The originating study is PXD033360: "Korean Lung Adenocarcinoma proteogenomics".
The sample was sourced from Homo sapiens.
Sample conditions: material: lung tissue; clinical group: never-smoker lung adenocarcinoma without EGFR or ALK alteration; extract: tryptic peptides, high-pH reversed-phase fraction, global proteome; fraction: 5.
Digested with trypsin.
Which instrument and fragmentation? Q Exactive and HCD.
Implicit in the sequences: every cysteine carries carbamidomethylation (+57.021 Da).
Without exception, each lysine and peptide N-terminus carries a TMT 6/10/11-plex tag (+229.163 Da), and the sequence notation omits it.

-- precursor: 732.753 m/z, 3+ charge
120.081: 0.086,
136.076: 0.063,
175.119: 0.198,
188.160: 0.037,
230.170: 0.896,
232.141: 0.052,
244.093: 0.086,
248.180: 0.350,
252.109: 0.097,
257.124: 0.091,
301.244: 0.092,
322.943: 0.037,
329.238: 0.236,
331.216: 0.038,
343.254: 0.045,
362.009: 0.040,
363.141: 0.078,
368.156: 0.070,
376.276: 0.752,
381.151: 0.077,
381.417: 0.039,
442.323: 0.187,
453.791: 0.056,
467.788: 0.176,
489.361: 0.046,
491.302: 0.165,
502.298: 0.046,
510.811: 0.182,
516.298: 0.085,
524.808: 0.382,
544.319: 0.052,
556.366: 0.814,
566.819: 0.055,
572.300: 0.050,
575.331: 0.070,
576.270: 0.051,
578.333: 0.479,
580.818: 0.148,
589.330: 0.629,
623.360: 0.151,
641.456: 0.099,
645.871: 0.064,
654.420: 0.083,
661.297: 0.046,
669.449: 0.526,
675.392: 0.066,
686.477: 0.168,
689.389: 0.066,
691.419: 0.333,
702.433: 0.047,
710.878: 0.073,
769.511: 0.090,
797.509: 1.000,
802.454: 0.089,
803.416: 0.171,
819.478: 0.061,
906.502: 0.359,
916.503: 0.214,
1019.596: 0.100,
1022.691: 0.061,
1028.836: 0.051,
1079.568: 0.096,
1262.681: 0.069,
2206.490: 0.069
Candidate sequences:
1) VLNLQHNELSQLSDK (very high, 99%)
Elemental formula: C90[13C]8H164N24[15N]2O30; Monoisotopic mass: 2195.2316 Da; Intensity explained: 73%; Backbone bonds with an ion: 14 of 14; From protein: Toll-like receptor 3 (TLR3, O15455); Residues: 103-117; Precursor neutral mass: 2195.237 Da
Fragment ions:
y1 +K: 376.276
y2 +D: 491.302
y3 +S: 578.333
y4 +L: 691.419
y5 +Q: 819.478
y6 +S: 906.502
y7 +L: 1019.596
y9 +NE: 1262.681
b1 +V: 329.238
b2 +L: 442.323
b3 +N: 556.366
b4 +L: 669.449
b5 +Q: 797.509
b6^2 +H: 467.788
b7^2 +N: 524.808
b8^2 +E: 589.330
b9^2 +L: 645.871
b10^2 +S: 689.389
y5-NH3: 802.454
b7-NH3^2: 516.298
b8-NH3^2: 580.818
a1: 301.244
a4: 641.456
a5: 769.511
NE internal: 244.093
HN internal: 252.109
HNE-H2O internal: 363.141
HNE internal: 381.151
tag ion: 230.170